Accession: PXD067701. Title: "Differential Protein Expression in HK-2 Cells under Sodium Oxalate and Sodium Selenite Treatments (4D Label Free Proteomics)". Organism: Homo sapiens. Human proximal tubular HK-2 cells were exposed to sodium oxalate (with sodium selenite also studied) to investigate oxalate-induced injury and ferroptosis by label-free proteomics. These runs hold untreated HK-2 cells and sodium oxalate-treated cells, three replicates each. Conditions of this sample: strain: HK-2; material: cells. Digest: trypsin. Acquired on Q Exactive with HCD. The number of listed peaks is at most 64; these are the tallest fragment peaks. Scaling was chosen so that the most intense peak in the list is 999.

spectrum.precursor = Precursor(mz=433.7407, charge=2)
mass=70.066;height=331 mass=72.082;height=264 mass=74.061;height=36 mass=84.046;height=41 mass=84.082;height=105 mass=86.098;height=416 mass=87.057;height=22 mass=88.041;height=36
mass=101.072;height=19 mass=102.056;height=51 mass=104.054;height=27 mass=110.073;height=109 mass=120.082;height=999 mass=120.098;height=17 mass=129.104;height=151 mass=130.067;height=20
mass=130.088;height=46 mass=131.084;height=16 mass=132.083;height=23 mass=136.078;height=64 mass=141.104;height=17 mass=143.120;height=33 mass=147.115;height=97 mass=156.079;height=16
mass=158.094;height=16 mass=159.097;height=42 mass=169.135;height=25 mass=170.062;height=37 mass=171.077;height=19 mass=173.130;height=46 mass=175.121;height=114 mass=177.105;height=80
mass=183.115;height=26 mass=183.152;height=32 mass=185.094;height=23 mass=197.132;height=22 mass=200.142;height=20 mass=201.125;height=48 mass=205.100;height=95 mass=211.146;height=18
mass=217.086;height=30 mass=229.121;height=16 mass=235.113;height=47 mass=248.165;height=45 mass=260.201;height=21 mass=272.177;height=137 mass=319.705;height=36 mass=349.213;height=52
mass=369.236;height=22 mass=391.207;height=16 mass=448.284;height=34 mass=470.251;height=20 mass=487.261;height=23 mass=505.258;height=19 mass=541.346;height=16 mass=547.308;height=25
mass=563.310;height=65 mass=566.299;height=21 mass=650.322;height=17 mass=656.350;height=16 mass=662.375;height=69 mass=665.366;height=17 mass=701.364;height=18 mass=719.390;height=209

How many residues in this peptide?
8 amino acid residues.

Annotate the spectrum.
[(120.082, "immonium F"), (72.082, "immonium V"), (719.390, "y7"), (129.104, "y1-H2O"), (84.082, "immonium K-NH3"), (147.115, "y1"), (205.100, "b2"), (177.105, "a2"), (662.375, "y6"), (563.310, "y5"), (349.213, "y3"), (201.125, "internal VT"), (130.088, "y1-NH3"), (173.130, "internal VT-CO"), (248.165, "y2"), (88.041, "immonium D"), (74.061, "immonium T"), (448.284, "y4"), (183.115, "internal VT-H2O")]

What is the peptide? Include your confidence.
- FGVDVTTK - 99%

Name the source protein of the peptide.
Bifunctional phosphoribosylaminoimidazole carboxylase/phosphoribosylaminoimidazole succinocarboxamide synthetase (PAICS, P22234), residues 194 to 201.

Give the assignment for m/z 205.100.
m/z 205.100 is identified as b2, representing the first 2 residues (FG), charge 1+.